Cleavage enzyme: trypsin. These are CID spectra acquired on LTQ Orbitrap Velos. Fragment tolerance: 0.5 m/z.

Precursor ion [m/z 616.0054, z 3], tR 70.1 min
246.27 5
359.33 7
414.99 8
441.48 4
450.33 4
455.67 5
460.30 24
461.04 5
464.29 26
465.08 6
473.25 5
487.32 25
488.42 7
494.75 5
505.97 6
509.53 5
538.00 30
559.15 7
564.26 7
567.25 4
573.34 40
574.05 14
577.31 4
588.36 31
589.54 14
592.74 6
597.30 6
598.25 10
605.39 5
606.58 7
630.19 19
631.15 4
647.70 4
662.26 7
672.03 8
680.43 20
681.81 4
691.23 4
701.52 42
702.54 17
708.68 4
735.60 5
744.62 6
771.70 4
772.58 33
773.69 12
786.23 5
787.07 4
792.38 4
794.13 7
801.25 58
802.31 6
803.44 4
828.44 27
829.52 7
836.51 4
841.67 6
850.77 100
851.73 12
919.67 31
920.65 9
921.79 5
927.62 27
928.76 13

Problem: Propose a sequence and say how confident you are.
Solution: RLEDGAEGVFAITQLVK (prob. 99%)

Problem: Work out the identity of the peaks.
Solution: y2+ at 246.27 | y3+ at 359.33 | y4+ at 487.32 | y5+ at 588.36 | y6+ at 701.52 | y7+ at 772.58 | y8+ at 919.67 | y8++ at 460.30 | b8+ at 828.44 | b9+ at 927.62 | b9++ at 464.29 | b10++ at 538.00 | b11++ at 573.34 | b13++ at 680.43 | b14++ at 744.62 | b15++ at 801.25 | b16++ at 850.77 | b12++ or y12-NH3++ at 630.19 | y4+ isotope at 488.42 | y5+ isotope at 589.54 | y6+ isotope at 702.54 | y7+ isotope at 773.69 | b8+ isotope at 829.52 | y8+ isotope at 920.65 | b9+ isotope at 928.76

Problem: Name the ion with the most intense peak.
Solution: m/z 850.77 is labelled b16++, which refers to the first 16 residues (RLEDGAEGVFAITQLV), charge 2+.

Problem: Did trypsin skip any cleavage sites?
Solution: Missed sites: 1, after R1.

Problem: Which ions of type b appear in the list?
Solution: b8, b9, b10, b11, b13, b14, b15 and b16.